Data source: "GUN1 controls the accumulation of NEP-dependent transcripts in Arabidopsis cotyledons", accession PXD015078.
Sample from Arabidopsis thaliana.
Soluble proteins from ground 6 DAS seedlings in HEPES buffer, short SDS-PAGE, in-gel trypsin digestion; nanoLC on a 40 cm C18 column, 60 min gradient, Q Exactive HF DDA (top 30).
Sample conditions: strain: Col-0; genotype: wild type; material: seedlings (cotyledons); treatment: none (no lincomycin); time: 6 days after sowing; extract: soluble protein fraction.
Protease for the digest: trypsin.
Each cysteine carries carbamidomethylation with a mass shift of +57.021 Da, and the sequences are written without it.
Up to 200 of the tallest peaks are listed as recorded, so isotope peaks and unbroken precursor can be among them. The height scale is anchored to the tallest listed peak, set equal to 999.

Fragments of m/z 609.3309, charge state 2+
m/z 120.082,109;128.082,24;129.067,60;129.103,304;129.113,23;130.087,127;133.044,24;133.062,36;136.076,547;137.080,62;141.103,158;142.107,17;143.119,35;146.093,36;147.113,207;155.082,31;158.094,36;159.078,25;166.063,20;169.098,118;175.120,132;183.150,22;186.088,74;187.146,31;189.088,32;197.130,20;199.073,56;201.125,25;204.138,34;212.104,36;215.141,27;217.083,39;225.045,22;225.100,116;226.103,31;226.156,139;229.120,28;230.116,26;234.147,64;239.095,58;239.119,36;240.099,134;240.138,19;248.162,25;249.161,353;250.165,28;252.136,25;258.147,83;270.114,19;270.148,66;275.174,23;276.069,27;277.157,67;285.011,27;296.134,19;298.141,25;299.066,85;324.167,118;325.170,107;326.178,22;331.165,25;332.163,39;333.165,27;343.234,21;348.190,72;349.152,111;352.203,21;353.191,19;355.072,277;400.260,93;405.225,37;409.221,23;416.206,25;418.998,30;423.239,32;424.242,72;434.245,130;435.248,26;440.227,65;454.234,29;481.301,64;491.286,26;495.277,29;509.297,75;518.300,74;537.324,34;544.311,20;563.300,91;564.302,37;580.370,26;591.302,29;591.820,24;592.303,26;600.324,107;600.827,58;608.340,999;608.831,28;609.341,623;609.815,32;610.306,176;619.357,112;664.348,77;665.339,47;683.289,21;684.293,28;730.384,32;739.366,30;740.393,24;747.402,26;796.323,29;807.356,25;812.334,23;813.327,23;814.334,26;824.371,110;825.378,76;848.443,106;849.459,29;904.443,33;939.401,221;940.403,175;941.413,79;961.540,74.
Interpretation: QQLTQTGLNSK
Reliability: confident
Other candidates: none in contention
Formula: C50H88N16O19
Share of listed intensity explained: 17%
Bonds covered: 8 of 10
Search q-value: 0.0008
Stretches of unproven order: G7-L8
Ions assigned: 147.113 y1 | 234.147 y2 | 348.190 y3 | 518.300 y5 | 619.357 y6 | 747.402 y7 | 848.443 y8 | 961.540 y9 | 129.103 y1-H2O | 130.087 y1-NH3 | 331.165 y3-NH3 | 730.384 y7-NH3 | 239.119 b2-H2O | 240.099 b2-NH3 | 352.203 b3-H2O | 353.191 b3-NH3 | 454.234 b4-NH3 | 739.366 b7-H2O | 600.324 precursor-H2O++ | 600.827 precursor-H2O++ isotope